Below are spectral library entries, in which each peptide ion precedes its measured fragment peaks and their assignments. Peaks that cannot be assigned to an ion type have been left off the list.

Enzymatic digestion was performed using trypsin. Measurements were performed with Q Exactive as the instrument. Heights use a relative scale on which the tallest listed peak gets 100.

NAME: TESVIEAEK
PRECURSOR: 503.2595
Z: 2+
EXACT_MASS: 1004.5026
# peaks
72.0815 31 [imm V]
74.0607 36 [a1]
84.0452 10 [imm E-H2O]
84.0816 24 [imm K-NH3]
86.0971 72 [imm L/I]
102.0555 15 [imm E]
129.1024 34 [y1-H2O]
130.0864 13 [y1-NH3]
147.1131 25 [y1]
159.1132 9 [internal SV-CO]
187.1080 15 [internal SV]
201.0876 5 [internal EA]
203.1031 100 [a2]
231.0982 43 [b2]
243.1342 10 [internal IE]
258.1451 15 [y2-H2O]
276.1555 11 [y2]
300.1198 14 [b3-H2O]
300.1922 8 [internal SVI]
314.1714 8 [internal IEA]
318.1297 8 [b3]
347.1927 33 [y3]
429.2353 9 [internal ESVI]
458.2259 15 [y4-H2O]
476.2363 30 [y4]
589.3193 47 [y5]
688.3898 18 [y6]
775.4207 92 [y7]
904.4633 5 [y8]
1005.5050 6 [p]
How sure: very high

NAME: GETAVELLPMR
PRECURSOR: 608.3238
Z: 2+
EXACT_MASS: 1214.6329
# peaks
102.0551 10 [imm E]
143.1174 12 [internal AV-CO]
145.0969 12 [internal TA-CO]
155.0807 6 [internal TA-H2O]
158.0913 3 [y1-NH3]
159.0759 21 [a2]
171.1121 7 [internal AV]
173.0917 21 [internal TA]
175.1184 33 [y1]
187.0710 37 [b2]
201.1046 7 [internal PM-CO]
201.1228 9 [internal VE-CO]
215.1377 4 [internal EL-CO]
229.0981 2 [internal PM]
229.1171 11 [internal VE]
243.1339 4 [internal EL]
270.1081 50 [b3-H2O]
272.1591 4 [internal TAV]
288.1187 19 [b3]
300.1559 4 [internal AVE]
341.1441 29 [b4-H2O]
359.1541 6 [b4]
386.1840 39 [y3-NH3]
403.2104 54 [y3]
499.2672 4 [y4-NH3]
516.2957 39 [y4]
629.3779 59 [y5]
740.4041 4 [y6-H2O]
758.4200 100 [y6]
857.4839 69 [y7]
928.5216 23 [y8]
1029.5693 10 [y9]
How sure: very high

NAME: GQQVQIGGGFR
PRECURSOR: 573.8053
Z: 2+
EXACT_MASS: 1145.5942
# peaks
112.0874 4 [imm R-NH3]
120.0812 16 [imm F]
143.1183 8 [internal IG-CO]
158.0921 10 [a2]
169.0611 35 [b2-NH3]
171.1131 3 [internal IG]
175.1195 32 [y1]
186.0874 53 [b2]
200.1395 13 [internal QV-CO]
228.1342 15 [internal QV]
297.1200 21 [b3-NH3]
305.1598 4 [y2-NH3]
314.1464 34 [b3]
356.1938 6 [internal QQV]
379.2065 2 [y3]
385.2178 2 [a4]
396.1882 6 [b4-NH3]
413.2137 6 [b4]
436.2278 8 [y4]
476.2257 14 [y5-NH3]
493.2523 83 [y5]
589.3108 4 [y6-NH3]
606.3363 52 [y6]
717.3708 26 [y7-NH3]
734.3958 100 [y7]
833.4672 65 [y8]
944.4953 7 [y9-NH3]
961.5232 55 [y9]
How sure: very high